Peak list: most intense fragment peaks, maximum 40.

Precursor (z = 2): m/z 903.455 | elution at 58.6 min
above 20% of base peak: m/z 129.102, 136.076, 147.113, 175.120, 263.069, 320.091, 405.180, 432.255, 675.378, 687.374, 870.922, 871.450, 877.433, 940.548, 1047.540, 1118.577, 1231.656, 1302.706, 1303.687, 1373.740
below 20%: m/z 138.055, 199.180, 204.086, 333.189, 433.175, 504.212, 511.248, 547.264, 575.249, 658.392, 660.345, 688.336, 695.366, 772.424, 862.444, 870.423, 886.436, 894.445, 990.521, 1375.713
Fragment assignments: 175.120 is y1, 333.189 is y3, 432.255 is y4, 675.378 is y6, 877.433 is y8, 990.521 is y9, 1047.540 is y10, 1118.577 is y11, 1231.656 is y12, 1302.706 is y13, 1373.740 is y14, 687.374 is y14++, 772.424 is y16++, 263.069 is b2, 320.091 is b3, 433.175 is b4, 504.212 is b5, 575.249 is b6, 688.336 is b7, 511.248 is b6-CH4SO, 405.180 is a4, 894.445 is parent-H2O++
Best candidate: M[Oxidation]DGIAALAGISDKDVASR (0.99)
Modified residues: oxidation on M1
Explained intensity: 60%
Backbone bonds with an ion: 13 of 17
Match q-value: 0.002
Organism: Nasonia vitripennis
Neutral mass: 1804.895 Da
Residues the ladder does not order: M1-D2, S11-D12, K13-D14, A16-S17

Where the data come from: The sample was sourced from Nasonia vitripennis. The proteins had been digested by trypsin. Instrument = Q Exactive HF.